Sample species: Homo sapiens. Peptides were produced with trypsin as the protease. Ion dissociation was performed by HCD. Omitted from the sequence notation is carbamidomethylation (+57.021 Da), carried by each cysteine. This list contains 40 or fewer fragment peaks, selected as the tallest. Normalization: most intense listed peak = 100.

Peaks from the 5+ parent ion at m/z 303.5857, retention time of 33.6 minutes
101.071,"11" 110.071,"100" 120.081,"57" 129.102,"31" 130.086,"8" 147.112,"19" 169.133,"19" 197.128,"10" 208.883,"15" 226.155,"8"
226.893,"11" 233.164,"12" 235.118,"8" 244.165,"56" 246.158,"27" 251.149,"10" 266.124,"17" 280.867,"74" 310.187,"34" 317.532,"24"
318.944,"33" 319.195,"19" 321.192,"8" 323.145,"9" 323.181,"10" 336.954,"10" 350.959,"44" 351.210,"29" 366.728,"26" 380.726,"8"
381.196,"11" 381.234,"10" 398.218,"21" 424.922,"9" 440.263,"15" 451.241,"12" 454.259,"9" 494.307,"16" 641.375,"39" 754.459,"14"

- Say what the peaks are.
  147.112: y1 +K, 244.165: y2 +P, 494.307: y4 +LH, 641.375: y5 +F, 321.192: y5 2+, 754.459: y6 +I, 317.532: y8 3+ +PV, 424.922: y11 3+ +HGK, 380.726: b8 2+, 129.102: y1-H2O, 130.086: y1-NH3, 226.155: y2-H2O, 266.124: int GAH, 323.145: int GAHG, 323.181: int HGK, 398.218: int FLH, 110.071: imm. H, 120.081: imm. F

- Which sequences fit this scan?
  IGAHGKPVIFLHPK [99%]

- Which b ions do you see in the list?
  b8.

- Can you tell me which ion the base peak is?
  The m/z 110.071 peak is imm. H, meaning the immonium ion of histidine.